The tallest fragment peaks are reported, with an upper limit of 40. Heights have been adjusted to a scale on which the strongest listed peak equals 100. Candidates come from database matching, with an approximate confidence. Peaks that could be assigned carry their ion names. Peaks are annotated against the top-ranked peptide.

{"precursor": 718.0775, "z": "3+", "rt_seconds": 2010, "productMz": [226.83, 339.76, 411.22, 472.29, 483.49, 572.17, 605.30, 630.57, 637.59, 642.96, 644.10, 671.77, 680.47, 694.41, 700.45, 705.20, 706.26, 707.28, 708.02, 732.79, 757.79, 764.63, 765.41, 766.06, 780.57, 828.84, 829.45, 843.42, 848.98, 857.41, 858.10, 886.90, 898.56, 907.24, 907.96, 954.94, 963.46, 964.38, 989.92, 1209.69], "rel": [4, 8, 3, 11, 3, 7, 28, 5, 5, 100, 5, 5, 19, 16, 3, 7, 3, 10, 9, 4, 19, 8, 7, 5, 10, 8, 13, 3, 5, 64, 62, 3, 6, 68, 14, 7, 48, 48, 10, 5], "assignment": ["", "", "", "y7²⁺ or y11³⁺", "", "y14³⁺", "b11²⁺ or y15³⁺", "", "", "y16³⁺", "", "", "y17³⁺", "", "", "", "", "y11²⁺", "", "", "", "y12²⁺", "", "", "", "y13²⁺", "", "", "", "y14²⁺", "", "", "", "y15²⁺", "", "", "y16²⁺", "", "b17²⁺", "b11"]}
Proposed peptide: LILVGKDNQIDEQILRER (0.90)
PTMs: none
Mass error: +4.4 ppm
Matched intensity: 58%
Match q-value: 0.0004

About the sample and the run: Sample origin: Trichococcus patagoniensis. The enzyme used for digestion was trypsin. Instrument: LTQ Orbitrap; fragmentation: CID. Low-resolution MS/MS; allow 0.5 m/z on fragment masses.